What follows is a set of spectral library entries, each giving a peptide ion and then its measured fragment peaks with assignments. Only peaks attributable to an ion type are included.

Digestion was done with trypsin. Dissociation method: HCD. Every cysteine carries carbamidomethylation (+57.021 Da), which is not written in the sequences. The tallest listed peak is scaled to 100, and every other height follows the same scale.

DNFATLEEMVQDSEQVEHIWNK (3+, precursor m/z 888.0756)
• peak 187.145 17 (TL-CO internal)
• peak 197.129 7 (TL-H2O internal)
• peak 202.083 18 (a2)
• peak 212.068 10 (b2-H2O)
• peak 213.052 8 (b2-NH3)
• peak 215.140 22 (TL internal)
• peak 216.099 6 (QD-CO internal)
• peak 217.081 7 (SE internal)
• peak 219.113 7 (FA internal)
• peak 228.135 10 (VQ internal)
• peak 230.077 100 (b2)
• peak 243.134 16 (LE internal)
• peak 244.092 7 (QD internal)
• peak 259.094 11 (EE internal)
• peak 261.090 5 (EM internal)
• peak 261.157 24 (y2)
• peak 262.119 10 (NF internal)
• peak 349.149 7 (a3)
• peak 360.159 7 (EMV internal)
• peak 372.179 9 (LEE internal)
• peak 377.147 39 (b3)
• peak 447.236 36 (y3)
• peak 448.183 7 (b4)
• peak 560.317 15 (y4)
• peak 697.374 20 (y5)
• peak 826.428 17 (y6)
• peak 925.485 13 (y7)
• peak 1000.963 18 (y16^2)
• peak 1036.529 10 (y8-NH3)
• peak 1057.511 11 (y17^2)
• peak 1099.506 10 (b19-H2O^2)
• peak 1108.026 14 (y18^2)
• peak 1143.553 17 (y19^2)
• peak 1182.574 11 (y9)
• peak 1269.619 20 (y10)
• peak 1367.633 11 (y11-NH3)
• peak 1384.656 20 (y11)
• peak 1495.689 10 (y12-NH3)
• peak 1512.710 25 (y12)
• peak 1611.772 22 (y13)
How sure: 0.99

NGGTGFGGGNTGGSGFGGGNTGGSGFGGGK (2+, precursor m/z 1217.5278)
• peak 172.072 20 (b2)
• peak 261.156 41 (y3)
• peak 318.178 100 (y4)
• peak 465.246 32 (y5)
• peak 522.268 85 (y6)
• peak 591.252 25 (b7)
• peak 609.301 45 (y7)
• peak 666.323 28 (y8)
• peak 723.342 59 (y9)
• peak 824.394 56 (y10)
• peak 995.452 34 (y12)
• peak 1052.480 52 (y13)
• peak 1109.494 73 (y14)
• peak 1313.581 59 (y16)
• peak 1400.607 51 (y17)
• peak 1514.667 69 (y19)
• peak 1615.704 42 (y20)
• peak 1900.816 34 (y24)
How sure: 0.99

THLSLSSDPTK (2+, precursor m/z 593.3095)
• peak 84.082 33 (Imm-K-NH3)
• peak 86.097 27 (Imm-L/I)
• peak 101.108 7 (Imm-K)
• peak 110.072 100 (Imm-H)
• peak 129.103 49 (y1-H2O)
• peak 130.087 21 (y1-NH3)
• peak 147.113 47 (y1)
• peak 211.121 3 (a2)
• peak 239.114 26 (b2)
• peak 248.161 9 (y2)
• peak 345.213 18 (y3)
• peak 352.199 9 (b3)
• peak 834.419 8 (y8)
• peak 947.507 8 (y9)
How sure: 0.98